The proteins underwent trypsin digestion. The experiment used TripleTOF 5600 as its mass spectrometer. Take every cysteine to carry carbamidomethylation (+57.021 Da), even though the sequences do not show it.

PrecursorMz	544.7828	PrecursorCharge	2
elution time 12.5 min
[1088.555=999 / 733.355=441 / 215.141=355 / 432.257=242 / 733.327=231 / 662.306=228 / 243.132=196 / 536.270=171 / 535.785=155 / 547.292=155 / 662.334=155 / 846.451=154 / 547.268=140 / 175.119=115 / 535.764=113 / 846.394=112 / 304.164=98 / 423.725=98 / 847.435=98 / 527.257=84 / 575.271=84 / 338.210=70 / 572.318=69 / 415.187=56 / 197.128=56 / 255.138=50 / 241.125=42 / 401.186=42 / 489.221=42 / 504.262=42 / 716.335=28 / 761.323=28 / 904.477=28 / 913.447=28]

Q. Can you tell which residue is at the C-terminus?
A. R (arginine).

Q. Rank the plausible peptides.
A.
1) ELLADDKER	99%

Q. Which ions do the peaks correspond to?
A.
y1 175.119
y2 304.164
y3 432.257
y4 547.292
y5 662.306
y6 733.355
y7 2+ 423.725
b2 243.132
b3-H2O 338.210
a2 215.141
prec-H2O 2+ 535.785
prec-NH3 2+ 536.270
int. LADD 415.187

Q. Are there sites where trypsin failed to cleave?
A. Count: 1. Location: after K7.

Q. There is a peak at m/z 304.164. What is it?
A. For m/z 304.164, the assignment is y2: the last 2 residues (ER), charge 1+.

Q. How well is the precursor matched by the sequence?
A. From the calculated m/z, 544.7828, an error of +0.1 ppm follows.